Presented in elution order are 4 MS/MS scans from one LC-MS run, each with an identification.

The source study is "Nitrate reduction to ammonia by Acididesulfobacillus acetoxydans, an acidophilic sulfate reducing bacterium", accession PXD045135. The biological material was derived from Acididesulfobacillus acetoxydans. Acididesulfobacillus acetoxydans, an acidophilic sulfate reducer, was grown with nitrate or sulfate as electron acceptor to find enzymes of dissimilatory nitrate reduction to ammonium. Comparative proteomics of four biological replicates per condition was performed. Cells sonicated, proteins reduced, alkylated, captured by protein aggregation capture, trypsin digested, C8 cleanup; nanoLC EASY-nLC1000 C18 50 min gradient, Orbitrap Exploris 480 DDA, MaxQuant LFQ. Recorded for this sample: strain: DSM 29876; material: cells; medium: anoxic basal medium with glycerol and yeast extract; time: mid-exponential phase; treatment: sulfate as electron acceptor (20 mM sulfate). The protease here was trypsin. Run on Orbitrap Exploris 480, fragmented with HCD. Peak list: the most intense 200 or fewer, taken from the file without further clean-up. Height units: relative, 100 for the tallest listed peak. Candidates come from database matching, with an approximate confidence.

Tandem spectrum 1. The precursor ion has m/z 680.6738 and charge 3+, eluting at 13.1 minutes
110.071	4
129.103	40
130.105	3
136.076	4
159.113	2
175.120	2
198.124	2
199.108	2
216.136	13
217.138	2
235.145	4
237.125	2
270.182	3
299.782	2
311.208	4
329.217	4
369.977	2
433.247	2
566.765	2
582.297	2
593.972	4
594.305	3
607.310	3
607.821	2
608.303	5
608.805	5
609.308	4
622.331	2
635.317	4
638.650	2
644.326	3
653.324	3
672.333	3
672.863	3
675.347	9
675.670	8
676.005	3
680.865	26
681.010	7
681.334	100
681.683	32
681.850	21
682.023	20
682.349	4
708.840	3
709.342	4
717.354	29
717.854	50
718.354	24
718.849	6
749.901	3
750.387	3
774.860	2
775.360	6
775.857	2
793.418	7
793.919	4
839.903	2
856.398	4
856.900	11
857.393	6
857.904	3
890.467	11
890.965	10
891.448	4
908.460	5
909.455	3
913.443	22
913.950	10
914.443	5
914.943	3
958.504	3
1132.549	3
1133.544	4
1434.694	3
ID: SKLYDPGFSHGYRQGKAE, highly likely, 90%
Peak annotations: 110.071 -> immonium H, 136.076 -> immonium Y, 198.124 -> b2-H2O, 199.108 -> b2-NH3, 216.136 -> b2, 217.138 -> b2 13C, 311.208 -> b3-H2O, 329.217 -> b3, 566.765 -> b10++, 607.310 -> b5, 708.840 -> y13-NH3++, 709.342 -> y13-NH3++ 13C, 717.354 -> y13++, 717.854 -> y13++ 13C, 718.354 -> y13++ 13C2, 718.849 -> y13++ 13C3, 774.860 -> y14++, 856.398 -> y15++, 890.467 -> y8-H2O, 891.448 -> y8-NH3, 908.460 -> b8, 909.455 -> b8 13C, 1132.549 -> b10, 1133.544 -> b10 13C

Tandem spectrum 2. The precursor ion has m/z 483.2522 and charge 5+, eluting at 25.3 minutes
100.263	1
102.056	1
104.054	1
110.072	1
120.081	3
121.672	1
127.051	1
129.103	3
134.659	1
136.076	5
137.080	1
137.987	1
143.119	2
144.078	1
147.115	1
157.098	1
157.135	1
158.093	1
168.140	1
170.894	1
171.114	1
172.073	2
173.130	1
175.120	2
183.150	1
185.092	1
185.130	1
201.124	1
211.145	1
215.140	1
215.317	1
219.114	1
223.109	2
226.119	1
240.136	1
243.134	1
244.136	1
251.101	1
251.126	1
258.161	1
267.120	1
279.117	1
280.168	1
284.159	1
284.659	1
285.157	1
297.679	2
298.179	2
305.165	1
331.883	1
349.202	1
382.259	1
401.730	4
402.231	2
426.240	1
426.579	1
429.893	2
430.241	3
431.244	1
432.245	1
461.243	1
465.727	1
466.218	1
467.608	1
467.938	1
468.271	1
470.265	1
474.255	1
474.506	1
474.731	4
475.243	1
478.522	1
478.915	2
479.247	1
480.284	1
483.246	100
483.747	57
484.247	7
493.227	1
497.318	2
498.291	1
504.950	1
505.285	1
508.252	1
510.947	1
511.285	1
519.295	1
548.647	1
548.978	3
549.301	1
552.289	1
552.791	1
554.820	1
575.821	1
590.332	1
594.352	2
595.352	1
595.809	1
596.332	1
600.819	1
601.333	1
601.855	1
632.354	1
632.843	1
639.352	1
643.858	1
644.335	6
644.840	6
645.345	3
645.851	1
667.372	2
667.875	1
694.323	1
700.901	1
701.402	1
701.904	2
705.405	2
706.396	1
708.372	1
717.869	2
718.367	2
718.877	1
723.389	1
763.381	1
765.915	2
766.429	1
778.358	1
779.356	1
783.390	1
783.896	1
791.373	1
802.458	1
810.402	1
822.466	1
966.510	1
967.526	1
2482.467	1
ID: LSPLSVSYMFPSHGSVEPGHRK, almost certain, 99%
Peak annotations: 102.056 -> immonium E, 104.054 -> immonium M, 110.072 -> immonium H, 120.081 -> immonium F, 129.103 -> y1-H2O, 136.076 -> immonium Y, 137.080 -> immonium Y 13C, 147.115 -> y1, 173.130 -> a2, 201.124 -> b2, 280.168 -> b3-H2O, 297.679 -> y5++, 298.179 -> b3, 429.893 -> y12+++, 475.243 -> y9-NH3++, 478.915 -> y13+++, 479.247 -> y13+++ 13C, 480.284 -> b5-H2O, 498.291 -> b5, 552.289 -> y10++, 552.791 -> y10++ 13C, 594.352 -> y5, 595.352 -> y5 13C, 595.809 -> y11++, 644.335 -> y12++, 644.840 -> y12++ 13C, 645.345 -> y12++ 13C2, 645.851 -> y12++ 13C3, 717.869 -> y13++, 718.367 -> y13++ 13C, 723.389 -> y6, 783.390 -> y14++, 783.896 -> y14++ 13C, 822.466 -> y7, 966.510 -> y9

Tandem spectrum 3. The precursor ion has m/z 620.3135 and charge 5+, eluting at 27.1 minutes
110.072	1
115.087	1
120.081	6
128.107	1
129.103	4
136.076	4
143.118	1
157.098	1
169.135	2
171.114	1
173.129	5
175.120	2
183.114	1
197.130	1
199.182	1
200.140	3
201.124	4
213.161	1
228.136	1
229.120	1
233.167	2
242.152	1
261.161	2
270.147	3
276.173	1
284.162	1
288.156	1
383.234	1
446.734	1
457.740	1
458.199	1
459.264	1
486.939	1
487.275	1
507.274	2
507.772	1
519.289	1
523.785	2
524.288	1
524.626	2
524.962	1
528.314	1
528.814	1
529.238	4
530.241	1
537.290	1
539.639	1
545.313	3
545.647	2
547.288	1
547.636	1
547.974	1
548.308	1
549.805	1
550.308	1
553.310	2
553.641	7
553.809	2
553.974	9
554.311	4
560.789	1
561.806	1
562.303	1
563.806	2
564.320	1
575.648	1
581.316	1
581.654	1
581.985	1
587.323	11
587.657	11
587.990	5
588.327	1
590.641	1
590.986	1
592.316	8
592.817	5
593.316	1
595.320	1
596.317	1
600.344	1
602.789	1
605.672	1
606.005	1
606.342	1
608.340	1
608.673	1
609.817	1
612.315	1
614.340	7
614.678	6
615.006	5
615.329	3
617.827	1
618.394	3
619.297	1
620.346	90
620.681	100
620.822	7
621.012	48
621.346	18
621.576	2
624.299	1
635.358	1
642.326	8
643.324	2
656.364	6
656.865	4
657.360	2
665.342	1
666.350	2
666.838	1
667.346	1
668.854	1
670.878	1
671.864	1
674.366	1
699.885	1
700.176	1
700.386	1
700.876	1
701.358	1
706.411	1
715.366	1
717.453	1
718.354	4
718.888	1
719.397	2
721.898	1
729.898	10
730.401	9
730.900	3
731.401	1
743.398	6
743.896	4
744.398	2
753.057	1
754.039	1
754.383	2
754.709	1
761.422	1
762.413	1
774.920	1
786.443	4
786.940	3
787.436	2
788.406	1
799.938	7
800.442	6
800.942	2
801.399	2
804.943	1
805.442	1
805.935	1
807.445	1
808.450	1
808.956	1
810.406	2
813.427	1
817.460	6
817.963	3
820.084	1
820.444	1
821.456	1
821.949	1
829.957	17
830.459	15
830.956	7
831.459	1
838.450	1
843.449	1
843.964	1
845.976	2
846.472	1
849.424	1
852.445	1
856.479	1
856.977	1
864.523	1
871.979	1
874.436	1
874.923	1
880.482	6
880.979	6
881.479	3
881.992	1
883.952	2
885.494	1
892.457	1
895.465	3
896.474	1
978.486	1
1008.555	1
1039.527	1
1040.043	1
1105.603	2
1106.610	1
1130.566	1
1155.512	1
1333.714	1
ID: REGDALPVSAFSGREDGTFPLGTAAYEKR, highly likely, 90%
Peak annotations: 120.081 -> immonium F, 136.076 -> immonium Y, 175.120 -> y1, 458.199 -> b4, 529.238 -> b5, 530.241 -> b5 13C, 553.310 -> y10++, 553.809 -> y10++ 13C, 595.320 -> y4, 617.827 -> y11-H2O++, 624.299 -> b6-H2O, 642.326 -> b6, 643.324 -> b6 13C, 666.350 -> y5, 668.854 -> y12-NH3++, 701.358 -> y19+++, 719.397 -> y6-H2O, 754.039 -> b22+++, 754.383 -> y14-H2O++, 820.444 -> b8-H2O, 838.450 -> b8, 895.465 -> y8, 896.474 -> y8 13C, 978.486 -> b10-H2O, 1008.555 -> y9, 1105.603 -> y10, 1106.610 -> y10 13C, 1130.566 -> b22++

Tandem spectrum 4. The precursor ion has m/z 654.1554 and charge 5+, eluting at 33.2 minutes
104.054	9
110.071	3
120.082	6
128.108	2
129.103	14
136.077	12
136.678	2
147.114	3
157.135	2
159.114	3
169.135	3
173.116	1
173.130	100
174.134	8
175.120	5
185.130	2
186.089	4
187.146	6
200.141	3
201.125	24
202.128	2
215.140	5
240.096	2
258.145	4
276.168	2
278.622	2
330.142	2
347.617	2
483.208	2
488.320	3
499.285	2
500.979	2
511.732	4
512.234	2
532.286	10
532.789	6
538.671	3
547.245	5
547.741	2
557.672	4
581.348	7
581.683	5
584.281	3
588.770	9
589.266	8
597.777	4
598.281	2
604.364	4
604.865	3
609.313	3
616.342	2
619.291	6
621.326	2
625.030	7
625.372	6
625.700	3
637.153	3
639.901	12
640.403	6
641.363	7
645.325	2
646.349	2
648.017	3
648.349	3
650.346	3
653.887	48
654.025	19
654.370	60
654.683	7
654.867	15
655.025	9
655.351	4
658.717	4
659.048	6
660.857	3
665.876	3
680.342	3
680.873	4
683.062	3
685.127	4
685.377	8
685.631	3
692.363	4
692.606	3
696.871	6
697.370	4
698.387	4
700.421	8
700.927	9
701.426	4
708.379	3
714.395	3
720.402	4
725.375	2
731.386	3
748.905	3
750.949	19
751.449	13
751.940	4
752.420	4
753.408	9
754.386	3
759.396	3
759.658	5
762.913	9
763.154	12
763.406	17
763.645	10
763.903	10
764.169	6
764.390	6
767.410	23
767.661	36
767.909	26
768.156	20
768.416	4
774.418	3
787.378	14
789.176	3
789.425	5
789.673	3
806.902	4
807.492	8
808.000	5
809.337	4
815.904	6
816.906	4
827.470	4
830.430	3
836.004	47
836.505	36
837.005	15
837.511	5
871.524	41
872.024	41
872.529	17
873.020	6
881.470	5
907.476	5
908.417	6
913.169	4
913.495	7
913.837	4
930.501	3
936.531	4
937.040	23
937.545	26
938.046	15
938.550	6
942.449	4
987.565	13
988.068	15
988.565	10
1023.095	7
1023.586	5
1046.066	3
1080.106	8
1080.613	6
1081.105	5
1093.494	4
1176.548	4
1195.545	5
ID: SLGSANPHNMVNATMAGLTSLKRAEEVAKLR, highly likely, 90%
Peak annotations: 104.054 -> immonium M, 110.071 -> immonium H, 173.130 -> a2, 174.134 -> a2 13C, 175.120 -> y1, 186.089 -> AN internal, 187.146 -> LT-CO internal, 200.141 -> y3-NH3++, 201.125 -> b2, 202.128 -> b2 13C, 215.140 -> LT internal, 258.145 -> b3, 330.142 -> GSAN internal, 538.671 -> y14+++, 557.672 -> y15+++, 581.348 -> y16+++, 581.683 -> y16+++ 13C, 625.030 -> y17+++, 658.717 -> y18+++, 659.048 -> y18+++ 13C, 700.421 -> y12++, 700.927 -> y12++ 13C, 701.426 -> y12++ 13C2, 720.402 -> y20+++, 750.949 -> y13++, 751.449 -> y13++ 13C, 807.492 -> y14++, 808.000 -> y14++ 13C, 827.470 -> y7-NH3, 836.004 -> y15++, 836.505 -> y15++ 13C, 837.005 -> y15++ 13C2, 837.511 -> y15++ 13C3, 871.524 -> y16++, 872.024 -> y16++ 13C, 872.529 -> y16++ 13C2, 913.169 -> y25+++, 913.495 -> y25+++ 13C, 913.837 -> y25+++ 13C2, 937.040 -> y17++, 937.545 -> y17++ 13C, 938.046 -> y17++ 13C2, 938.550 -> y17++ 13C3, 987.565 -> y18++, 988.068 -> y18++ 13C, 988.565 -> y18++ 13C2, 1023.095 -> y19++, 1080.106 -> y20++, 1080.613 -> y20++ 13C
Another precursor seems to contribute: RFEADPAYADFATMMVK [z=3] - 147.114 -> y1, 609.313 -> y5, 787.378 -> b7, 942.449 -> y8, 1176.548 -> y10